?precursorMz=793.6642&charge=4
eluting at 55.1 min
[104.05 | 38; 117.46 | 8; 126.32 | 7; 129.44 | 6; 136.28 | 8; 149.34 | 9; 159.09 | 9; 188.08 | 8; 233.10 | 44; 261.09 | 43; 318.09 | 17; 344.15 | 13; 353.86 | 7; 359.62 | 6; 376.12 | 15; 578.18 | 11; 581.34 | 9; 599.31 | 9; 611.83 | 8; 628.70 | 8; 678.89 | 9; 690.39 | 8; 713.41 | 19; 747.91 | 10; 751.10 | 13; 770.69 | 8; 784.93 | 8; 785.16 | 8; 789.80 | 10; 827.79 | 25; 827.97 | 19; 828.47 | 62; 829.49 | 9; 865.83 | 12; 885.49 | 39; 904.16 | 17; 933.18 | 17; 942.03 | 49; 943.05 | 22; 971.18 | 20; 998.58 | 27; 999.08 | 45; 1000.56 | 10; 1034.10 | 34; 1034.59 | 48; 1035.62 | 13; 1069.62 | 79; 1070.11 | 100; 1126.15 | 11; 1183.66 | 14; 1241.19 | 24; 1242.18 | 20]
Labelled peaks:
678.89,y12^2
827.97,y15^2
885.49,y16^2
942.03,y17^2
998.58,y18^2
1034.10,y19^2
1069.62,y20^2
713.41,y20^3
1126.15,y21^2
751.10,y21^3
1183.66,y22^2
1241.19,y23^2
827.79,y23^3
971.18,y27^3
261.09,b2
376.12,b3
578.18,b5
233.10,a2
318.09,internal DSD
344.15,internal DID
104.05,immonium M
159.09,immonium W
999.08,y18^2 M+1
Assignment: MEDSDIDDIAALLDGLKLGAALGWEEVRR (90%)
Molecular formula: C137H223N37O47S
Monoisotopic mass: 3170.5918 Da
Precursor error: +11.3 ppm
Intensity explained: 56%
Cleavages seen: 13 of 28
From protein: Cyclic nucleotide-binding domain-containing protein (C3Y92_11600, A0A4P6HP24)
Protein positions: 1-29

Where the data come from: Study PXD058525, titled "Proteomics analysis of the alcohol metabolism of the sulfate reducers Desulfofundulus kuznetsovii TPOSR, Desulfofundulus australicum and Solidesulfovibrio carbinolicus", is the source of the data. Conditions of this sample: material: cells; genotype: wild type; treatment: electron donor: ethanol; dose: 20 mM; medium: sulfate basal medium with cobalt and vitamin B12; time: mid-exponential phase. Digestion protease: trypsin. The measurements used Orbitrap Exploris 480 as the mass spectrometer and HCD for fragmentation.